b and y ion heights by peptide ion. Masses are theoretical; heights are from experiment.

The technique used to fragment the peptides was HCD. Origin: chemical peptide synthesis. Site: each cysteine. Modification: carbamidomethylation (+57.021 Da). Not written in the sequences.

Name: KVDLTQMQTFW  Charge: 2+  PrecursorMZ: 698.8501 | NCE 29
205.097 / 100 [y1]
228.171 / 3 [b2]
343.198 / 8 [b3]
352.166 / 64 [y2]
408.718 / 4 [b7 2+]
453.213 / 6 [y3]
456.282 / 14 [b4]
472.747 / 4 [b8 2+]
523.271 / 23 [b9 2+]
557.329 / 9 [b5]
581.272 / 4 [y4]
596.805 / 2 [b10 2+]
685.388 / 21 [b6]
712.312 / 2 [y5]
816.428 / 24 [b7]
840.371 / 2 [y6]
944.487 / 27 [b8]
1045.535 / 42 [b9]
1192.603 / 42 [b10]

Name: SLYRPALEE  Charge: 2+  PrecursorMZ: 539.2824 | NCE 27
148.060 / 54 [y1]
201.123 / 34 [b2]
277.103 / 15 [y2]
390.187 / 4 [y3]
401.235 / 6 [b7 2+]
465.756 / 24 [b8 2+]
520.288 / 25 [b4]
558.277 / 13 [y5]
688.378 / 30 [b6]
714.378 / 10 [y6]
801.462 / 100 [b7]
877.441 / 91 [y7]
930.504 / 83 [b8]

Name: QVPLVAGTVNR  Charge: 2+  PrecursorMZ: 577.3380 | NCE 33
175.119 / 6 [y1]
228.134 / 11 [b2]
289.162 / 1 [y2]
388.230 / 1 [y3]
463.775 / 16 [y9 2+]
489.278 / 2 [y4]
546.299 / 18 [y5]
617.337 / 39 [y6]
716.405 / 37 [y7]
829.489 / 11 [y8]
926.542 / 100 [y9]

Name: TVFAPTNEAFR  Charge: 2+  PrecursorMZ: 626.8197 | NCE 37
175.119 / 9 [y1]
201.123 / 50 [b2]
322.187 / 3 [y2]
348.192 / 15 [b3]
393.224 / 11 [y3]
417.709 / 21 [y7 2+]
419.229 / 1 [b4]
522.267 / 4 [y4]
636.310 / 15 [y5]
737.358 / 22 [y6]
834.410 / 100 [y7]
905.448 / 32 [y8]
1052.516 / 63 [y9]

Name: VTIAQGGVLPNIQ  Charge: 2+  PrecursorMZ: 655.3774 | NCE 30
147.076 / 100 [y1]
201.123 / 9 [b2]
260.160 / 36 [y2]
314.207 / 5 [b3]
374.203 / 5 [y3]
385.245 / 8 [b4]
471.256 / 83 [y4]
513.303 / 6 [b5]
570.325 / 3 [b6]
584.340 / 21 [y5]
627.346 / 10 [b7]
726.414 / 25 [b8]
740.430 / 7 [y7]
839.499 / 18 [b9]
1050.594 / 7 [b11]
1163.678 / 3 [b12]

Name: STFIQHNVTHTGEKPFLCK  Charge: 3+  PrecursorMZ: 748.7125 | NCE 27
147.113 / 22 [y1]
189.087 / 33 [b2]
307.143 / 33 [y2]
336.155 / 44 [b3]
449.239 / 22 [b4]
583.291 / 33 [b10 2+]
608.811 / 22 [y10 2+]
633.815 / 33 [b11 2+]
659.335 / 33 [y11 2+]
662.326 / 22 [b12 2+]
664.349 / 44 [y5]
726.847 / 22 [b13 2+]
765.890 / 22 [y13 2+]
790.894 / 33 [b14 2+]
834.420 / 100 [y14 2+]
898.449 / 67 [y15 2+]
927.468 / 22 [b8]
954.991 / 56 [y16 2+]
978.508 / 33 [y8]
1028.516 / 89 [b9]
1049.512 / 22 [b18 2+]
1079.555 / 44 [y9]
1530.773 / 11 [y13]